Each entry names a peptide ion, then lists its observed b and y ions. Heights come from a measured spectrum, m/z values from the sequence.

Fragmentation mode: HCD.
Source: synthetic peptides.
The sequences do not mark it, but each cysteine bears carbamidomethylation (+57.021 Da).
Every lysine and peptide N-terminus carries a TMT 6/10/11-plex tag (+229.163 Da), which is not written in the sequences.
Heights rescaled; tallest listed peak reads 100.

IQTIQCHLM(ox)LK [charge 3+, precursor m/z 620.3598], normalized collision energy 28
(343.2543 9) "b1"; (375.2433 9) "y4 2+"; (376.2757 30) "y1"; (443.7727 26) "y5 2+"; (471.3128 4) "b2"; (489.3598 43) "y2"; (523.7880 17) "y6 2+"; (555.8000 100) "b7 2+"
(612.3420 87) "b8 2+"; (636.3952 65) "y3"; (685.8597 43) "b9 2+"; (742.4018 13) "b10 2+"; (749.4792 35) "y4"; (758.9125 9) "y10 2+"; (813.5032 30) "b5"; (886.5381 4) "y5"
(973.5338 26) "b6"

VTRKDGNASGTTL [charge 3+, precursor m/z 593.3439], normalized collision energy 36
(132.1019 35) "y1"; (233.1496 65) "y2"; (329.2386 4) "b1"; (529.8398 100) "b5 2+"; (558.3505 6) "b6 2+"; (615.3719 8) "b7 2+"; (650.8905 15) "b8 2+"; (694.4066 26) "b9 2+"
(720.3522 5) "y8"; (722.9172 65) "b10 2+"; (725.3966 9) "y12 2+"; (773.4411 76) "b11 2+"; (823.9650 22) "b12 2+"

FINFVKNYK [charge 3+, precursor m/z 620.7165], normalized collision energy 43
(376.2757 50) "y1"; (377.2386 100) "b1"; (490.3227 37) "b2"; (505.8236 11) "y4 2+"; (539.3391 32) "y2"; (555.3578 10) "y5 2+"; (604.3656 63) "b3"; (628.8920 11) "y6 2+"
(653.3820 41) "y3"; (661.4053 8) "b7 2+"; (685.9135 17) "y7 2+"; (742.4555 17) "y8 2+"; (751.4340 35) "b4"; (850.5024 21) "b5"; (1010.6399 9) "y4"; (1109.7083 4) "y5"